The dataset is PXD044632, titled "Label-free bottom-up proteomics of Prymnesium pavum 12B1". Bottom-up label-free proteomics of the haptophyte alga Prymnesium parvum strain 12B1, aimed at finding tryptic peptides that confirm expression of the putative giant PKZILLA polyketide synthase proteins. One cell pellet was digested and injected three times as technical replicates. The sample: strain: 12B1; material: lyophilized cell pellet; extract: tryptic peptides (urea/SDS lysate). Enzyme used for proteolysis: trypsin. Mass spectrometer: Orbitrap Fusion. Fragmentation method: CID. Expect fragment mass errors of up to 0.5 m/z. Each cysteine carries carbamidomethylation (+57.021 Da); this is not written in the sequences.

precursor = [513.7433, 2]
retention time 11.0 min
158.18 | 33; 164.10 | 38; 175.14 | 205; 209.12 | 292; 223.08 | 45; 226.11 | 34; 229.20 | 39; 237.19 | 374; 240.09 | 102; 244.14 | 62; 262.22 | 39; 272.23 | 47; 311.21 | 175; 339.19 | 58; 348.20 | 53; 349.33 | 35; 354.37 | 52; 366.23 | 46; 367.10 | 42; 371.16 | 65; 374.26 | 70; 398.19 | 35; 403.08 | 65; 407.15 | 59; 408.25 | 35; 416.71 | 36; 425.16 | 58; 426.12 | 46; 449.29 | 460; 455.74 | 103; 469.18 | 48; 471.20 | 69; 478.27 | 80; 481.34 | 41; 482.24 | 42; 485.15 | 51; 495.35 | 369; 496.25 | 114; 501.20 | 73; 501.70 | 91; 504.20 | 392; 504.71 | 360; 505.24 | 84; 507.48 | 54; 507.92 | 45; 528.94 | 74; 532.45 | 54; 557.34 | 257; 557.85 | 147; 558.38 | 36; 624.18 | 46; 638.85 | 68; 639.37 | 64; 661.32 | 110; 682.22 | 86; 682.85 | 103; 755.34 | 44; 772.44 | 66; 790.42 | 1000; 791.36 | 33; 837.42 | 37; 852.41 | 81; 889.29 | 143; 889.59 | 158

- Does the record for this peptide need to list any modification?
  Modifications to report: none.

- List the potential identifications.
  HVEEEVER 99%

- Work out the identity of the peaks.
  158.18 is y1-NH3; 175.14 is y1; 209.12 is a2; 237.19 is b2; 348.20 is b3-H2O; 366.23 is b3; 495.35 is b4; 496.25 is b4 iso1; 504.71 is precursor-H2O(2+); 661.32 is y5; 772.44 is y6-H2O; 790.42 is y6; 791.36 is y6 iso1; 852.41 is b7; 889.59 is y7

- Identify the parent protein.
  Ribosome silencing factor (AB1Y20_011833, A0AB34IJJ9), residues 121 to 128.